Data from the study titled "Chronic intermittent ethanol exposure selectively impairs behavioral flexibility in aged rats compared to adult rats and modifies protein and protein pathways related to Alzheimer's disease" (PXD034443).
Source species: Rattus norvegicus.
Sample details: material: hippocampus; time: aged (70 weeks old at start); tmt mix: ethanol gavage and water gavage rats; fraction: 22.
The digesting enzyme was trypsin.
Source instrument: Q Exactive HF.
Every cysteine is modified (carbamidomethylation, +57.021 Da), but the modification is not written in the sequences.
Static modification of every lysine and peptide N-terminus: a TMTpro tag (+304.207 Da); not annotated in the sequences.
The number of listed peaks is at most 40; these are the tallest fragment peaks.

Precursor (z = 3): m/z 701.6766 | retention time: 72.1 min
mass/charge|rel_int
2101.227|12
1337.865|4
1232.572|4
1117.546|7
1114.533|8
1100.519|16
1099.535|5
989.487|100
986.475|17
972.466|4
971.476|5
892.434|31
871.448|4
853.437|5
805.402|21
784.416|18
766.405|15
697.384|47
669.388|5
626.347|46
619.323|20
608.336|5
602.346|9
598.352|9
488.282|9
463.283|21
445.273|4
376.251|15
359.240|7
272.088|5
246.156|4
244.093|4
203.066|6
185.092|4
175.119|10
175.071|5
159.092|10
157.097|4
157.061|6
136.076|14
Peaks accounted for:
- 175.119: y1
- 246.156: y2
- 359.240: y3
- 488.282: y4
- 619.323: y5
- 805.402: y6
- 892.434: y7
- 989.487: y8
- 1117.546: y9
- 1232.572: y10
- 376.251: b1
- 463.283: b2
- 626.347: b3
- 697.384: b4
- 784.416: b5
- 871.448: b6
- 986.475: b7
- 1114.533: b8
- 971.476: y8-H2O
- 972.466: y8-NH3
- 1099.535: y9-H2O
- 1100.519: y9-NH3
- 445.273: b2-H2O
- 608.336: b3-H2O
- 766.405: b5-H2O
- 853.437: b6-H2O
- 598.352: a3
- 669.388: a4
- 157.061: internal SS-H2O
- 157.097: internal PS-CO
- 175.071: internal SS
- 185.092: internal PS
- 203.066: internal SD
- 244.093: internal DQ
- 136.076: immonium Y
- 159.092: immonium W
Leading candidate: ASYASSDQPSWMELAR
Estimated confidence: 0.99
Other possibilities: none in contention
PTMs: only the fixed ones | Elemental formula: C85[13C]7H140N22[15N]2O30S | Error: +0.8 ppm